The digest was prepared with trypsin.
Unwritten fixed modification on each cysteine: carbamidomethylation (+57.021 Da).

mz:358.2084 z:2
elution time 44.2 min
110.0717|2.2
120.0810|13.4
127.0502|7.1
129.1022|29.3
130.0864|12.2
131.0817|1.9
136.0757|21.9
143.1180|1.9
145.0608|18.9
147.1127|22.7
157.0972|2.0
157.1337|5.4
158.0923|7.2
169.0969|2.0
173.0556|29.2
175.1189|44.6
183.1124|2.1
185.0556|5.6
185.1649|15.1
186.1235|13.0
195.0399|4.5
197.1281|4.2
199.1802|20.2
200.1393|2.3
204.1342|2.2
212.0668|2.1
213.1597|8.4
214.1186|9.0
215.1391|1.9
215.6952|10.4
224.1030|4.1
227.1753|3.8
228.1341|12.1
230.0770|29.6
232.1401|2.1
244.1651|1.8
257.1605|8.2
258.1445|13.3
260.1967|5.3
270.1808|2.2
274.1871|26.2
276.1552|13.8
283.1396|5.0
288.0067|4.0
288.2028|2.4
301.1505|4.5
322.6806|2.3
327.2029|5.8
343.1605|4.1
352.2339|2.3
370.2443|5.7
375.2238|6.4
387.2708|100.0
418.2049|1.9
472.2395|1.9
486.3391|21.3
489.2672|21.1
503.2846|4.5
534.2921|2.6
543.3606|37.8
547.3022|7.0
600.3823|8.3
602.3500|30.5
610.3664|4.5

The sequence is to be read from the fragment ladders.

The precursor sits at m/z 358.2084 with charge 2+, so the neutral mass is 714.402 Da.

y ions read from the C-terminal end; the starting point is water plus a proton (19.018):
y1 175.1189: +156.1011 = R
y2 274.1871: +99.0682 = V
y3 387.2708: +113.0837 = L/I
y4 486.3391: +99.0683 = V
y5 543.3606: +57.0215 = G
y6 600.3823: +57.0217 = G
Step from the final y ion to the whole peptide (MH+): 115.03 = D

The b ions, taken from the N-terminus, build up from a proton (1.007):
b2 173.0556: +172.0483 = a gap that fits D + G (order open)
b3 230.0770: +57.0214 = G

The matching sequence is DGGVLVR, which has a calculated mass of 714.402 Da. The masses do not tell L from I, so that choice is not read from the ladders.

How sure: very strong, 99%
Peak assignments: 175.12 = y(1), 274.19 = y(2), 387.27 = y(3), 486.34 = y(4), 543.36 = y(5), 600.38 = y(6), 173.06 = b(2), 230.08 = b(3), 158.09 = y(1)-17, 257.16 = y(2)-17, 370.24 = y(3)-17, 212.07 = b(3)-18, 145.06 = a(2), 129.10 = int GV-28, 157.10 = int GV, 185.16 = int VL-28, 213.16 = int VL, 214.12 = int GGV, 270.18 = int GVL, 327.20 = int GGVL